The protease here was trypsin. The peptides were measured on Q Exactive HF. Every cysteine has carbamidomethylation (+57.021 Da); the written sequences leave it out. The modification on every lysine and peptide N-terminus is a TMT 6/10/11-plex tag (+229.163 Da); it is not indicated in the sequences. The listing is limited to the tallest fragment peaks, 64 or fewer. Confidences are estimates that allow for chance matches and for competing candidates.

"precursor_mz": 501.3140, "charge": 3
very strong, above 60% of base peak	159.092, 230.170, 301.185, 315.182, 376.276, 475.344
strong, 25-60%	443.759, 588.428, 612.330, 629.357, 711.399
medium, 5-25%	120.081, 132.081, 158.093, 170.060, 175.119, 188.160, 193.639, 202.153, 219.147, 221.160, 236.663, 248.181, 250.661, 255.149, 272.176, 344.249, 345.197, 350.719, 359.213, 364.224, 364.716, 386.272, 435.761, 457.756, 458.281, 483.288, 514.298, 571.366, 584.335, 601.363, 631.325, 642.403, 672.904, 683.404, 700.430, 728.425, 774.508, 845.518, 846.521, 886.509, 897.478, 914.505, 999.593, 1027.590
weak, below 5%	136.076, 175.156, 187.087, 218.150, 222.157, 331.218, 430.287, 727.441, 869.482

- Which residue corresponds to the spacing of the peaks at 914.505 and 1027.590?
  The gap equals 113.085 and corresponds to leucine or isoleucine (L/I), which has a residue mass of 113.084.

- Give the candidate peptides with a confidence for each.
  {"RNEVWLVK": 0.99}

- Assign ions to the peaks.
  immonium W (159.092), b(1)²⁺ (193.639), whole tag (230.170), b(2)²⁺ (250.661), b(3)²⁺ (315.182), b(4)²⁺ (364.716), y(1) (376.276), b(1) (386.272), b(5)²⁺ (457.756), y(2) (475.344), b(2)-NH3 (483.288), b(6)²⁺ (514.298), y(3) (588.428), a(3) (601.363), b(3)-NH3 (612.330), b(3) (629.357), a(4) (700.430), b(4)-NH3 (711.399), b(4) (728.425), y(4) (774.508), a(5) (886.509), b(5)-NH3 (897.478), b(5) (914.505), a(6) (999.593), b(6) (1027.590)

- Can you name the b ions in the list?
  b1, b2, b3, b4, b5 and b6.

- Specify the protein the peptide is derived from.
  Heme-binding protein 1 (Hebp1, Q9R257), residues 182 to 189.

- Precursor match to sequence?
  Calculated m/z 501.3134 implies an error of +1.3 ppm.